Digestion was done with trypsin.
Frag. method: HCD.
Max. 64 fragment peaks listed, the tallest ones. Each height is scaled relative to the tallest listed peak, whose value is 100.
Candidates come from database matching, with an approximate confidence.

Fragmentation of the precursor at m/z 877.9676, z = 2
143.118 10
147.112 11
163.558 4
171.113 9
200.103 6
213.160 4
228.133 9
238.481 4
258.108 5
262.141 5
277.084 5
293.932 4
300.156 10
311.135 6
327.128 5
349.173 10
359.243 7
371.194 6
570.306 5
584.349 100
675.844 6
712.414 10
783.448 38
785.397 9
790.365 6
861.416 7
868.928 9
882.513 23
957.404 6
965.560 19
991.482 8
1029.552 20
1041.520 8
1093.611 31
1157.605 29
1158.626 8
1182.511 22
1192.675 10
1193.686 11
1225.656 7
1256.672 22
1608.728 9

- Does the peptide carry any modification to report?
  Yes, it carries oxidation on M8.

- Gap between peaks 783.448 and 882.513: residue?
  Gap 99.065: valine (V), residue mass 99.068.

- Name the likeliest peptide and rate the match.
  GLEAQVQM(ox)VAQPGAALR
Match confidence: almost certain

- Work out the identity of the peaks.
  359.243 is y3 +ALR, 584.349 is y6 +PGA, 712.414 is y7 +Q, 783.448 is y8 +A, 882.513 is y9 +V, 1029.552 is y10 +M(ox), 1157.605 is y11 +Q, 1256.672 is y12 +V, 171.113 is b2 +GL, 300.156 is b3 +E, 371.194 is b4 +A, 965.560 is y10-CH4SO, 1093.611 is y11-CH4SO, 1192.675 is y12-CH4SO, 143.118 is a2, 200.103 is internal AQ, 228.133 is internal QV, 1193.686 is y12-CH4SO 13C